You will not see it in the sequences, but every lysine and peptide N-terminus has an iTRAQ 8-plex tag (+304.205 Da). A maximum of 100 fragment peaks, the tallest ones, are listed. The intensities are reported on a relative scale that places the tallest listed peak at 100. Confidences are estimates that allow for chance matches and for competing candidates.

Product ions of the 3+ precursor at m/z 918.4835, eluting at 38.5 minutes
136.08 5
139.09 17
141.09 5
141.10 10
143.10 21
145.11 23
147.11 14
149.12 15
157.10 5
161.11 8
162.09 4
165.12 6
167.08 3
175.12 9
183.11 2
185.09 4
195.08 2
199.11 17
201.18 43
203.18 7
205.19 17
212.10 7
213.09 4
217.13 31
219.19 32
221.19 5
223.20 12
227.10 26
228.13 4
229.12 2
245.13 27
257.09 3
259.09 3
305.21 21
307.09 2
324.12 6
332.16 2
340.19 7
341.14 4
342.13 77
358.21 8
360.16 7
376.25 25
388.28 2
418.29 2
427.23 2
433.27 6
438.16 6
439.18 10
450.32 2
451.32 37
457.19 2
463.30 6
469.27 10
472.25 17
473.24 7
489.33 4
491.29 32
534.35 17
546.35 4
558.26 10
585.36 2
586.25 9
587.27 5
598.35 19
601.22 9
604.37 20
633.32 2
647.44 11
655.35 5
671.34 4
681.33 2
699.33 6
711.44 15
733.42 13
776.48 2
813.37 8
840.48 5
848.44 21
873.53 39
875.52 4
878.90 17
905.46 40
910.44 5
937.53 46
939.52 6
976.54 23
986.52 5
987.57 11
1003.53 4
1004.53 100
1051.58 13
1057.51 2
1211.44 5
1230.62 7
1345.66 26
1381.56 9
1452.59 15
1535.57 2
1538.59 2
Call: WIEDGVPEDPFLNPELM[+15.9949]K, probability 99%
Mods: oxidation on M17; Calculated mass: 2752.4243 Da; Precursor mass error: +1.6 ppm; Intensity explained: 54%; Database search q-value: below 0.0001; Source protein: Guanine nucleotide-binding protein subunit gamma (A0A3Q1F2M9); Position in protein: 37-54; Species: Acanthochromis polyacanthus; Measured neutral mass: 2752.429 Da; Order not shown by the fragments: P7-E8, P10-L12
Annotated peaks:
305.21,whole tag
324.12,internal-PED-H2O
340.19,internal-PEL
341.14,internal-NPE
342.13,internal-PED
358.21,internal-PFL
360.16,internal-DPF
439.18,internal-PEDP
451.32,y1
463.30,a1
469.27,y5^2
472.25,internal-PFLN
491.29,b1
534.35,y2-CH4SO
586.25,internal-PEDPF
598.35,y2
604.37,b2
647.44,y3-CH4SO
699.33,internal-PEDPFL
711.44,y3
733.42,b3
776.48,y4-CH4SO
840.48,y4
848.44,b4
873.53,y5-CH4SO
905.46,b5
937.53,y5
976.54,a6
986.52,b6-H2O
987.57,y6-CH4SO
1004.53,b6
1051.58,y6
1230.62,b8
1345.66,b9

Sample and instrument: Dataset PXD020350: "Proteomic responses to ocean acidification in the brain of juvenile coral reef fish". This sample is of Acanthochromis polyacanthus origin. Recorded for this sample: material: whole brain; time: juvenile, 5 weeks old; extract: protein, tryptic peptides, SCX fractionated; mixed channels: control and elevated CO2 (short-term, long-term, inter-generational) for sensitive and tolerant parental phenotypes. The proteins had been digested by trypsin. Instrument | Q Exactive HF.